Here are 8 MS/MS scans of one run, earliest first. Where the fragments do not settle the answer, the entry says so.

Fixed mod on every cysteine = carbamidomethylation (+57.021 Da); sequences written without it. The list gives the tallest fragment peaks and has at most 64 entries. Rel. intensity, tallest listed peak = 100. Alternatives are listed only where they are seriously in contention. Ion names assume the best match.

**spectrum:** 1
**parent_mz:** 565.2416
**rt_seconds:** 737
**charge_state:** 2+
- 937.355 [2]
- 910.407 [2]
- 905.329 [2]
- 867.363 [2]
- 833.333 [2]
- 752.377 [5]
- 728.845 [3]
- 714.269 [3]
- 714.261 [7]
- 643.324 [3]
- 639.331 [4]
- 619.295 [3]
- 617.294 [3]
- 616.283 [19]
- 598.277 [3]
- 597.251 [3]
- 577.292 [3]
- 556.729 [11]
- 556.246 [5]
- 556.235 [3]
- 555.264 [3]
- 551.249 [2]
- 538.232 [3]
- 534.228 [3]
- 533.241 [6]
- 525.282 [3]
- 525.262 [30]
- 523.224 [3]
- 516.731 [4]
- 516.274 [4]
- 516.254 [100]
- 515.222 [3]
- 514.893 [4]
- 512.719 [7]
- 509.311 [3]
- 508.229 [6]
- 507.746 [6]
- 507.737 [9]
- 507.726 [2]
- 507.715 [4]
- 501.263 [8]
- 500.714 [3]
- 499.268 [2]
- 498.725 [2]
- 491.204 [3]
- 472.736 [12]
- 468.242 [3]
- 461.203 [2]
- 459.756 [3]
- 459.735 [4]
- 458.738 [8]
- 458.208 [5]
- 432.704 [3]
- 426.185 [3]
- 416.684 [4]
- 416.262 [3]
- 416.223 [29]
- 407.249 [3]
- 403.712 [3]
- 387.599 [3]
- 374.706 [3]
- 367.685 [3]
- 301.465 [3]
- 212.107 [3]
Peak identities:
y4 416.223
y5 597.251
y8++ 507.726
b4 533.241
b5 714.261
y5-H3PO4 499.268
y8-H3PO4++ 458.738
y8-H2O++ 498.725
b5-H3PO4 616.283
b8-H2O 937.355
precursor-H3PO4++ 516.254
precursor-H2O++ 556.235
precursor-NH3++ 556.729
Candidates, best first: {"DFNRT[Phospho]PGSR": "90%"}

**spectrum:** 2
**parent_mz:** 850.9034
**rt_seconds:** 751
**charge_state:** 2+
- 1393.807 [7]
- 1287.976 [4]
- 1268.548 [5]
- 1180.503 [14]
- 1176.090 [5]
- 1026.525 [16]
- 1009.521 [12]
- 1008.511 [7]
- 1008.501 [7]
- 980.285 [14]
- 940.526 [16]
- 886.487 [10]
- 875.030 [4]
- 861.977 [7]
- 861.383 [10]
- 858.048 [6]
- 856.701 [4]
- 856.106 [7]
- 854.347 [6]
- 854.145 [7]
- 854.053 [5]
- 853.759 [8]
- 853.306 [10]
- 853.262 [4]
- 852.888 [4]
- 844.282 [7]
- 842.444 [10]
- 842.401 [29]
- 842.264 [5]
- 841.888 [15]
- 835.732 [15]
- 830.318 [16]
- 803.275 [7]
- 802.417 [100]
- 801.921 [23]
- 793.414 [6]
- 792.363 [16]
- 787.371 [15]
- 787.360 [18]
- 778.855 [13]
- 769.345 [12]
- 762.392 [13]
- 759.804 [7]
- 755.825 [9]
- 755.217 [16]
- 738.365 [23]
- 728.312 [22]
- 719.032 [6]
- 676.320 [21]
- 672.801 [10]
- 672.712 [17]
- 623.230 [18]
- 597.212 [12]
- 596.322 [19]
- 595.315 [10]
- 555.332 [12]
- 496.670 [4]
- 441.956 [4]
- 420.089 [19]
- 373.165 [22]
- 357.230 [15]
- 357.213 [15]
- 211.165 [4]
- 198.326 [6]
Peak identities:
y8 842.444
y10 1026.525
y12++ 672.801
b3 357.213
b10 1180.503
b13++ 728.312
y10-H2O 1008.511
b14-NH3++ 769.345
precursor-H3PO4++ 801.921
precursor-H2O++ 841.888
precursor-NH3++ 842.401
Candidates, best first: {"KIDT[Phospho]HPSPSHSSTVK": "45%", "KIDTHPS[Phospho]PSHSSTVK": "45%"}
The fragments leave the site open.

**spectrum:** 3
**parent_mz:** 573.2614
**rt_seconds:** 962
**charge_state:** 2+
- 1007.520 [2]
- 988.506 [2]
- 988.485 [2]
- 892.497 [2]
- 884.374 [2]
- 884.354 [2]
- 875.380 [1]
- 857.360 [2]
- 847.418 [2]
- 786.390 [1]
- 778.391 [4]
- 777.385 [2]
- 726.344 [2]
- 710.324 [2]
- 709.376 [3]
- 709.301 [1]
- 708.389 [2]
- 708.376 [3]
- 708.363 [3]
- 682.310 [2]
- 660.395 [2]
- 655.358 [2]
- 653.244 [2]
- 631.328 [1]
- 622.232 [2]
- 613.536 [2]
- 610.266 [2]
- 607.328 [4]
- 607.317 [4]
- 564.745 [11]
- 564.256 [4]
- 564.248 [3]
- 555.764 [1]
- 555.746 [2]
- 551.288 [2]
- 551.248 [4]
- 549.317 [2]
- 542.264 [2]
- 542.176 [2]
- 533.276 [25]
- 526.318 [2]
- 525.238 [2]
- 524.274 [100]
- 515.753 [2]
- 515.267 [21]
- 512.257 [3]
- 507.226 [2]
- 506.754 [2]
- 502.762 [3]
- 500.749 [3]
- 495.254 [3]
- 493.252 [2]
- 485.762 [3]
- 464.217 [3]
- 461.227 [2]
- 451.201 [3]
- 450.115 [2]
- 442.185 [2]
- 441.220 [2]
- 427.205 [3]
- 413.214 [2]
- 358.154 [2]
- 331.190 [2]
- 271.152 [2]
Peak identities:
y5 607.328
y6 708.376
y7 875.380
b2 271.152
b7 884.374
y7-H2O 857.360
b4-H3PO4 441.220
b5-H2O 622.232
b6-H3PO4 655.358
b7-H3PO4 786.390
precursor-H3PO4++ 524.274
precursor-H2O++ 564.256
precursor-NH3++ 564.745
Candidates, best first: {"RNS[Phospho]TTIMSR": "90%", "RNST[Phospho]TIMSR": "5%"}
The fragments leave the site open.

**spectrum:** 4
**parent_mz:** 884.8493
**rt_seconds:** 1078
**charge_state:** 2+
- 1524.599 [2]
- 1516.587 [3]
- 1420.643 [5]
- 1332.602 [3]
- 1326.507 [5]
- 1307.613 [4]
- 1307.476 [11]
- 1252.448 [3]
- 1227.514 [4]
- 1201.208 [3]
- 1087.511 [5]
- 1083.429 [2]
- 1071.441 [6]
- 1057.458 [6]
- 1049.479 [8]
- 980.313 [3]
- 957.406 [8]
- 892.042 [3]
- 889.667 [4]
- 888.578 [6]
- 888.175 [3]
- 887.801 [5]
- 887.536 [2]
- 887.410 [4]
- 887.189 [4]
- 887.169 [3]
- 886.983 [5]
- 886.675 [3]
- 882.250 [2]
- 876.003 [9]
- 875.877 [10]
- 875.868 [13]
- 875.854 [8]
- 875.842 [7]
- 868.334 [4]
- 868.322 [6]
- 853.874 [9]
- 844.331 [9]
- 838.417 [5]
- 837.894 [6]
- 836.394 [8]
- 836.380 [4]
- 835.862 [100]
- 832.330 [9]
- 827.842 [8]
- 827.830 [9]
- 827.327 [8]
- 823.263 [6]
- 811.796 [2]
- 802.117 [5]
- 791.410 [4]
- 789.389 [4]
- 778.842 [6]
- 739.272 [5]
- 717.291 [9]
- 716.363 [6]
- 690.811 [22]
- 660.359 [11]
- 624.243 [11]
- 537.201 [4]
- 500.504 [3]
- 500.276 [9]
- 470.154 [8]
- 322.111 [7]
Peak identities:
y6 660.359
y7 789.389
y13 1516.587
y14++ 827.327
b8 980.313
b11 1307.476
b14++ 811.796
b3-H2O 322.111
b5-H2O 537.201
b6-H3PO4 624.243
b14-H3PO4 1524.599
precursor-H3PO4++ 835.862
precursor-H2O++ 875.842
y14++ 13C 827.830
Candidates, best first: {"DHSSQS[Phospho]EEEVVEGEK": "50%", "DHS[Phospho]SQSEEEVVEGEK": "30%", "DHSS[Phospho]QSEEEVVEGEK": "15%"}
The fragments leave the site open.

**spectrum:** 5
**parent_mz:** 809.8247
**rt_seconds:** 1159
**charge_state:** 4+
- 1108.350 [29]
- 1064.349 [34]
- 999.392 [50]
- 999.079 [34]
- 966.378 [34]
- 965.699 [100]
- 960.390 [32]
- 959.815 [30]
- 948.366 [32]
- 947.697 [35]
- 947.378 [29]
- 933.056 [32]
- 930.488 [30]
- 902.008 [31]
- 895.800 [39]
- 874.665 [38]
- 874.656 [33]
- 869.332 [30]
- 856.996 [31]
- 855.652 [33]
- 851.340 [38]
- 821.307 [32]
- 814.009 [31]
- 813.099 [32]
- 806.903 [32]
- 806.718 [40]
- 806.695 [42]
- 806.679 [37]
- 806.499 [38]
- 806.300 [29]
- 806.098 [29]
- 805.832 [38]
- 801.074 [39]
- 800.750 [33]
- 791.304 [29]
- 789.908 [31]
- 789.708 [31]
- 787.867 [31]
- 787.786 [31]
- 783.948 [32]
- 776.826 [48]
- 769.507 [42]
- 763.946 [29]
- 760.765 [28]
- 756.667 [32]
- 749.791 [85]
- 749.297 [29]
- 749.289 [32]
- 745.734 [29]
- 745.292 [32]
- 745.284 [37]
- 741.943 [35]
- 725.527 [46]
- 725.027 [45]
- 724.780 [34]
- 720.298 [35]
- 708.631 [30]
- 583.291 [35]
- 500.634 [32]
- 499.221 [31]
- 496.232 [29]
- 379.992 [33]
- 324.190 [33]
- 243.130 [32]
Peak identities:
y5 583.291
y7 851.340
y8 966.378
y21+++ 783.948
y23+++ 855.652
y24+++ 874.665
y27+++ 965.699
y28++++ 749.289
b2 243.130
y8-H2O 948.366
y9-H3PO4++ 499.221
y14-NH3++ 791.304
b3-H2O 324.190
b5-H2O 496.232
b19-H2O++ 947.378
Candidates, best first: {"ELVGDTGSQEGDHEPSGSETEEDTS[Phospho]SSPHR": "40%", "ELVGDTGSQEGDHEPSGSETEEDT[Phospho]SSSPHR": "20%", "ELVGDTGSQEGDHEPSGSETEEDTSSS[Phospho]PHR": "10%", "ELVGDTGS[Phospho]QEGDHEPSGSETEEDTSSSPHR": "5%", "none of these": "25%"}
The fragments leave the site open.

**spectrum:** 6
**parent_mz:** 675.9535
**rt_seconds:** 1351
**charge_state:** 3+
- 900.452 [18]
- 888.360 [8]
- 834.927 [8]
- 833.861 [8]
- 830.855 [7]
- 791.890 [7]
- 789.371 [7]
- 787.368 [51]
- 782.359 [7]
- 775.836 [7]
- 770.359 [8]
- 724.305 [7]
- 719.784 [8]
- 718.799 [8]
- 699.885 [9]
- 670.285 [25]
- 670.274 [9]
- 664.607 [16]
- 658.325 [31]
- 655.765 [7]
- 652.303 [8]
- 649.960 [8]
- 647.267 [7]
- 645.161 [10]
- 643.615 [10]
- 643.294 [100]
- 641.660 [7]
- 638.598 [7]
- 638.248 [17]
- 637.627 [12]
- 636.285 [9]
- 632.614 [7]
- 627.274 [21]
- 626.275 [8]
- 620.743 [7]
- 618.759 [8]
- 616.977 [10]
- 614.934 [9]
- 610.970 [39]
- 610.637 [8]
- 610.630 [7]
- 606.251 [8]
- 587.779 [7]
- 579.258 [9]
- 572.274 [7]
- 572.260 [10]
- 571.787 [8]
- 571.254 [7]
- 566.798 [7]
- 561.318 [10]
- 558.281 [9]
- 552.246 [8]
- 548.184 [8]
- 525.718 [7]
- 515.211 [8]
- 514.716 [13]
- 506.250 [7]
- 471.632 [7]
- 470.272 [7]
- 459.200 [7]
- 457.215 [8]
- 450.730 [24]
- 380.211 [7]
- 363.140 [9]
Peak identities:
y6 658.325
y7 787.368
y8 900.452
y8++ 450.730
y10++ 572.274
y11++ 655.765
y15++ 888.360
y9-NH3++ 506.250
y13-H3PO4++ 718.799
b5-H3PO4 561.318
b9-H3PO4++ 514.716
b10-H3PO4++ 571.254
b15-H3PO4++ 833.861
precursor-H3PO4+++ 643.294
precursor-NH3+++ 670.274
Candidates, best first: {"LHQLS[Phospho]GS[Phospho]DQLESTAHSR": "99%"}

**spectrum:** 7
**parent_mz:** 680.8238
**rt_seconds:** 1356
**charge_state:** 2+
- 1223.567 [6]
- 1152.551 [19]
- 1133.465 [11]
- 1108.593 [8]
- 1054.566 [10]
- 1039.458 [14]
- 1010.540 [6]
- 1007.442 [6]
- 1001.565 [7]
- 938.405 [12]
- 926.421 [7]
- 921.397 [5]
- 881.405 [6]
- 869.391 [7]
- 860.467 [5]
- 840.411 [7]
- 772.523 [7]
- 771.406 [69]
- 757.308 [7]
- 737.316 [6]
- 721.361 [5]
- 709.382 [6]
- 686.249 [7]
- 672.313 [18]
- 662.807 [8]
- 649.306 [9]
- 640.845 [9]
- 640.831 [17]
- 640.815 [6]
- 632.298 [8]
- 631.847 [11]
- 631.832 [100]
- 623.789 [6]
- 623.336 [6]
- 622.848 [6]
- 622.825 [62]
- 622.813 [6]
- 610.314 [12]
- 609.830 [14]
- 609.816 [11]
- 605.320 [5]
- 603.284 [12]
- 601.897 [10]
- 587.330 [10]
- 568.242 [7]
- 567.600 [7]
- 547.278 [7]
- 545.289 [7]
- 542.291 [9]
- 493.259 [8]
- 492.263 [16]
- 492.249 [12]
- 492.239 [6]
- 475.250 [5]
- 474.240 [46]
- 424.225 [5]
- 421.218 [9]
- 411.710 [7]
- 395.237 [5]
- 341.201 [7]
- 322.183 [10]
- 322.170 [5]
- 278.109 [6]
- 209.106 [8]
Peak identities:
y5 474.240
y6 587.330
y8 771.406
y9 938.405
y10 1039.458
y11 1152.551
y12 1223.567
b2 209.106
b3 322.183
y9-NH3 921.397
y11-H3PO4 1054.566
y12-H2O++ 603.284
b5-H3PO4 492.263
b8-H2O 869.391
b9-H2O 926.421
precursor-H3PO4++ 631.832
precursor-NH3++ 672.313
Candidates, best first: {"HALTS[Phospho]PSLGGQGR": "95%"}

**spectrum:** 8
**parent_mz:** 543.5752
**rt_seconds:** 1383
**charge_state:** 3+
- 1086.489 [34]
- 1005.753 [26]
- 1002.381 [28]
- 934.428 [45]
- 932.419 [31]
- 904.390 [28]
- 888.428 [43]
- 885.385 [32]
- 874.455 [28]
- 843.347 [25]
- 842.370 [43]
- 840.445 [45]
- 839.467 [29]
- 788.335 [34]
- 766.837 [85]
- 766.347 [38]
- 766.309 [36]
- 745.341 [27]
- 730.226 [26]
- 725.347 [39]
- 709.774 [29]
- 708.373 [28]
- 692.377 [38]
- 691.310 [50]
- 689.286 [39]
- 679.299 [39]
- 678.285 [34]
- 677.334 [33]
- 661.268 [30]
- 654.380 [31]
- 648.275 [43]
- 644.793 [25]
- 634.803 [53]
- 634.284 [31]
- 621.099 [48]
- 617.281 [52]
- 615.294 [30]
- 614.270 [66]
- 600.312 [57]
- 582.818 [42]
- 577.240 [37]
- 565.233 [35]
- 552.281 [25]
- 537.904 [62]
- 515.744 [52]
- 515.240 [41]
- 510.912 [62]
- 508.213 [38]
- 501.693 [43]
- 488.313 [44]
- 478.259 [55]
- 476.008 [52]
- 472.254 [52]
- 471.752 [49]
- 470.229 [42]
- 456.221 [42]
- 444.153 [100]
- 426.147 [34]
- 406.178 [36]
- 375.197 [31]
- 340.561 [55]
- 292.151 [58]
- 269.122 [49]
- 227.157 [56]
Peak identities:
y3 375.197
y5++ 292.151
y8 932.419
y9++ 515.240
y10 1086.489
b3 444.153
y12-H2O++ 634.803
b3-H2O 426.147
precursor-H3PO4+++ 510.912
precursor-NH3+++ 537.904
y9++ 13C 515.744
Candidates, best first: {"VY[Phospho]TVGPDYAHAEAR": "80%", "VYT[Phospho]VGPDYAHAEAR": "5%"}
The fragments leave the site open.

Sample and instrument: This sample is of Homo sapiens origin. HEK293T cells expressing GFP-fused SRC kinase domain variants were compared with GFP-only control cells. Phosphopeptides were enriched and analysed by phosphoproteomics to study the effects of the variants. Sample conditions: strain: HEK293T; material: cell lysate; extract: TiO2 phosphopeptide enrichment. enzyme=trypsin.